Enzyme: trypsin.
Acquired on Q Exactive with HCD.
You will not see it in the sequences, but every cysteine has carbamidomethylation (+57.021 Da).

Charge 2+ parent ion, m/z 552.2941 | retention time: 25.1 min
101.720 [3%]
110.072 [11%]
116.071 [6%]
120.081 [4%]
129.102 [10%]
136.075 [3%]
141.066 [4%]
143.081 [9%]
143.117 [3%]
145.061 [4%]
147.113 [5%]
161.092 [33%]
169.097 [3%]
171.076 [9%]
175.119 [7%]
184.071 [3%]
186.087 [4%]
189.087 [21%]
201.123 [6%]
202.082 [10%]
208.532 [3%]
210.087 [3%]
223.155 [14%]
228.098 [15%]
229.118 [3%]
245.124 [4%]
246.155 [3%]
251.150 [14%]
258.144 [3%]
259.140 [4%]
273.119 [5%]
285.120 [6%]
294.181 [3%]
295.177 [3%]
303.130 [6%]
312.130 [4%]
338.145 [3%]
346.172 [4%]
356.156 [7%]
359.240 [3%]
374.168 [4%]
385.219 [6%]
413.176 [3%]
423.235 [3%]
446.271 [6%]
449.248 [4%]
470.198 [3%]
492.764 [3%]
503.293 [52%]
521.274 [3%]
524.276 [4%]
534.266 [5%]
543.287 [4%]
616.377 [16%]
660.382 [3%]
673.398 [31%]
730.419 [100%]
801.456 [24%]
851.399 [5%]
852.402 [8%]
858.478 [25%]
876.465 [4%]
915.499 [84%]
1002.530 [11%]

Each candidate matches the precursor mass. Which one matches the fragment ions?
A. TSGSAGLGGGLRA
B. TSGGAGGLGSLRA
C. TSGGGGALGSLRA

Option B: TSGGAGGLGSLRA. Matched ions (b and y): 6 for A, 14 for B and 11 for C.

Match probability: 99%
Assignments:
  730.419 y8+
  915.499 y11+
  503.293 y5+
  161.092 a2+
  673.398 y7+
  858.478 y10+
  801.456 y9+
  189.087 b2+
  616.377 y6+
  228.098 b3-H2O+
  1002.530 y12+
  202.082 internal SGG
  171.076 b2-H2O+
  356.156 b5-H2O+
  446.271 y4+
  303.130 b4+
  285.120 b4-H2O+
  201.123 internal SL
  273.119 internal SGGA
  346.172 a5+
  449.248 y11-H2O++
  145.061 internal SG
  186.087 internal GGA
  374.168 b5+
  543.287 prec-H2O++
  359.240 y3+
  258.144 internal LGS
  246.155 y2+
  413.176 b6-H2O+
  470.198 b7-H2O+
  492.764 y12-H2O++
  184.071 internal SGG-H2O